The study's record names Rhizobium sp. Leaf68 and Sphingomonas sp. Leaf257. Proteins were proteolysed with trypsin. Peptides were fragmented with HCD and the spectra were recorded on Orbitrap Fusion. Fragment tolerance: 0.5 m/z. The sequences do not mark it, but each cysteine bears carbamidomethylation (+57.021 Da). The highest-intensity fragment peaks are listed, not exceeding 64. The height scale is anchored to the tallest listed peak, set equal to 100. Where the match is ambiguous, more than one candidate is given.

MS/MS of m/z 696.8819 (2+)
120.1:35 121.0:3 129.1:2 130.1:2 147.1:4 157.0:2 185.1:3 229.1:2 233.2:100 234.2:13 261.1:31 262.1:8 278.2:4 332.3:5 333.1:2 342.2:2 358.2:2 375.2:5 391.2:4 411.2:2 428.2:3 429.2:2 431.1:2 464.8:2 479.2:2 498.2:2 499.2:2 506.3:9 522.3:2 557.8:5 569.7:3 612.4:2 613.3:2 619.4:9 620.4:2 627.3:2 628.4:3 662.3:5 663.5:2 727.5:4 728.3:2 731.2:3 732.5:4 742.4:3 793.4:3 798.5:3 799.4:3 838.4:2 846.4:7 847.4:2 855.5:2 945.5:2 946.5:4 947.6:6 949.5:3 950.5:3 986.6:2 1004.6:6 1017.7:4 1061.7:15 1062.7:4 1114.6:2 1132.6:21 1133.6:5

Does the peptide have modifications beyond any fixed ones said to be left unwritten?
None to report.

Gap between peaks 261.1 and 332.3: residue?
It works out to 71.2, which fits alanine (A) (residue mass 71.0).

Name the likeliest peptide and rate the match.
{"FIAGGTNLLDLMK": "85%", "FLAGGTNLLDLMK": "15%"}
Mass alone cannot separate the I and L versions.

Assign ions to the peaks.
129.1 [y1-H2O] | 147.1 [y1] | 233.2 [a2] | 261.1 [b2] | 278.2 [y2] | 332.3 [b3] | 391.2 [y3] | 428.2 [b5-H2O] | 506.3 [y4] | 619.4 [y5] | 620.4 [y5 13C] | 732.5 [y6] | 947.6 [y8] | 1004.6 [y9] | 1061.7 [y10] | 1062.7 [y10 13C] | 1114.6 [y11-H2O] | 1132.6 [y11] | 1133.6 [y11 13C]

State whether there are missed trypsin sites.
None were missed.